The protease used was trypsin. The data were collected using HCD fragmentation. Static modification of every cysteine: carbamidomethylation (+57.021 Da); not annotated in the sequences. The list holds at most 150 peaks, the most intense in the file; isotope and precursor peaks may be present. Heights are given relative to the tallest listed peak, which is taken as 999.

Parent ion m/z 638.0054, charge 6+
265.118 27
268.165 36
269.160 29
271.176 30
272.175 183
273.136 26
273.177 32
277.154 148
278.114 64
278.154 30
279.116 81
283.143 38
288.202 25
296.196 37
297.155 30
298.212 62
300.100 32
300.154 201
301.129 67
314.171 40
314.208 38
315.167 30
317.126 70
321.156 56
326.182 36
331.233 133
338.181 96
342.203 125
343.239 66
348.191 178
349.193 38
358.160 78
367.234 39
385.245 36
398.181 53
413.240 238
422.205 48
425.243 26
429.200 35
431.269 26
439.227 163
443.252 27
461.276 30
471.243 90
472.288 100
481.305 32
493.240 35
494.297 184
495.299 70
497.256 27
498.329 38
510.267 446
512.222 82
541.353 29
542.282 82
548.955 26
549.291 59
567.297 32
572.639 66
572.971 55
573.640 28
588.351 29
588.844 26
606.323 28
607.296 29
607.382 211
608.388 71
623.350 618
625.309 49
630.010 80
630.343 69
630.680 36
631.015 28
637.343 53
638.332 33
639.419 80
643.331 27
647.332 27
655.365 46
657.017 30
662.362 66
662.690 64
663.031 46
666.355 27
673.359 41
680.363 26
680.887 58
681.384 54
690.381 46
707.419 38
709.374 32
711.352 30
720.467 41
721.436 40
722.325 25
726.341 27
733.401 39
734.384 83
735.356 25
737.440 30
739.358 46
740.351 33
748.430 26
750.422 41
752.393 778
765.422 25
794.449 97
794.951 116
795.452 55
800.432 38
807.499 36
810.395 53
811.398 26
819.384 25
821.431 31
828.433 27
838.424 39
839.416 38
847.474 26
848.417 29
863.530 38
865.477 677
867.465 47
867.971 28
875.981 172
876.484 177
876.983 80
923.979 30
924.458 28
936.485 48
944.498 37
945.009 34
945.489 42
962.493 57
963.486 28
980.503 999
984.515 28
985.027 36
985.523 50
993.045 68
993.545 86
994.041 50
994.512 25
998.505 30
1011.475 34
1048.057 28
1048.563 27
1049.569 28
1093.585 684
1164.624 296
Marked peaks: 331.23 (y3), 494.30 (y4), 607.38 (y5), 720.47 (y6), 807.50 (y7), 461.28 (y8²⁺), 541.35 (b4), 271.18 (b4²⁺), 680.36 (b12²⁺), 548.96 (b14³⁺), 572.64 (b15³⁺), 923.98 (b16²⁺), 314.21 (y3-NH3), 272.18 (a2), 273.18 (a2 M+1), 495.30 (y4 M+1), 572.97 (b15³⁺ M+1), 608.39 (y5 M+1)
Peptide call: WLKLSAEHGSLHK[Carbamyl]NAMFVPHYNLNANSIIYALK
ID confidence: unlikely
Lower-ranked matches: WLK[Carbamyl]LSAEHGSLHKNAMFVPHYNLNANSIIYALK [unlikely]
The doubt is over which residue is modified.